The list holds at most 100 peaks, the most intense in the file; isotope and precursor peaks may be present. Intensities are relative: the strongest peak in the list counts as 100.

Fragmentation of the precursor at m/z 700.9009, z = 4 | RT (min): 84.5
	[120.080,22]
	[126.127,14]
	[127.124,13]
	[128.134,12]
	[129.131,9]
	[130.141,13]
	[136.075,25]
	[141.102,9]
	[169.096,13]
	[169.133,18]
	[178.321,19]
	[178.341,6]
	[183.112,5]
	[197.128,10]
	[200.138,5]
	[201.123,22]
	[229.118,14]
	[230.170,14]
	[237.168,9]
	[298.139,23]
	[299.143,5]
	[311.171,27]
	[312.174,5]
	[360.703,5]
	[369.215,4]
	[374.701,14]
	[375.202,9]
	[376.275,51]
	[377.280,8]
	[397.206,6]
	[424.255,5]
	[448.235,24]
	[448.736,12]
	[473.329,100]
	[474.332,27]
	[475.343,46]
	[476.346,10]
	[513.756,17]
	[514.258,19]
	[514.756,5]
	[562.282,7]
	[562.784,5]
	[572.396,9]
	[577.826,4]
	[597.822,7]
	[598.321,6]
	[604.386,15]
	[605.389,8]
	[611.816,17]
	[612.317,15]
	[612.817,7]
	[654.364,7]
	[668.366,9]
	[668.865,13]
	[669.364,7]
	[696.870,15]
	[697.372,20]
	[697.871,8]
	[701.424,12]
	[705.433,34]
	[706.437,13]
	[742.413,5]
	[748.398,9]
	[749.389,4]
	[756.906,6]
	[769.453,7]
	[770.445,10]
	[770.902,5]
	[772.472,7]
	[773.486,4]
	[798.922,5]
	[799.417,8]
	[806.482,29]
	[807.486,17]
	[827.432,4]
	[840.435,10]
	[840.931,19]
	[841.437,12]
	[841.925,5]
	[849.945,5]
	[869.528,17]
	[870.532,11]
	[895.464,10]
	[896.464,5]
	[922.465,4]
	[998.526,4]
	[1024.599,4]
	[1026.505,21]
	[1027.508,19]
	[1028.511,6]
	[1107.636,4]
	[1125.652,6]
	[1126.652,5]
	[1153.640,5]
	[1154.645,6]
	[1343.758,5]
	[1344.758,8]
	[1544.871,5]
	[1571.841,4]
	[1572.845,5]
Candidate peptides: {"VETGILRPGMVVTFAPVNITTEVK[TMT6plex]": 0.99}
PTMs: a TMT 6/10/11-plex tag on K24 | Molecular formula: C124[13C]4H215N30[15N]O36S | Calculated monoisotopic mass: 2799.5771 Da | Precursor error: -0.9 ppm | Organism: Homo sapiens | Precursor neutral mass: 2799.574 Da | Order not shown by the fragments: V1-E2, T3-R7, P8-V11, V12-I19
Marked peaks:
- 120.080: immonium F
- 126.127: tag reporter
- 127.124: tag reporter
- 128.134: tag reporter
- 129.131: tag reporter
- 130.141: tag reporter
- 201.123: a2
- 229.118: b2
- 230.170: cleaved tag
- 311.171: internal PVN
- 312.174: internal PVN M+1
- 376.275: y1
- 377.280: y1 M+1
- 424.255: internal PVNI
- 475.343: y2
- 476.346: y2 M+1
- 604.386: y3
- 605.389: y3 M+1
- 668.865: b13-NH3++
- 669.364: b13-NH3++ M+1
- 705.433: y4
- 706.437: y4 M+1
- 769.453: b7
- 806.482: y5
- 807.486: y5 M+1
- 1153.640: b11
- 1154.645: b11 M+1

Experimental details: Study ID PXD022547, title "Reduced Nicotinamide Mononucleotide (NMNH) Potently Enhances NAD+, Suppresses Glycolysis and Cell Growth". Taxon: Homo sapiens. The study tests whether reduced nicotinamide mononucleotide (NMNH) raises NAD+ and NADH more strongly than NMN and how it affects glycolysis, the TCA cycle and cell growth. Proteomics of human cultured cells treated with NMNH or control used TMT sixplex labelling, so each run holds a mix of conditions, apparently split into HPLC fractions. Recorded for this sample: material: cultured cells. The protease used was trypsin. Instrument used: Orbitrap Fusion Lumos. Fragmentation used: HCD.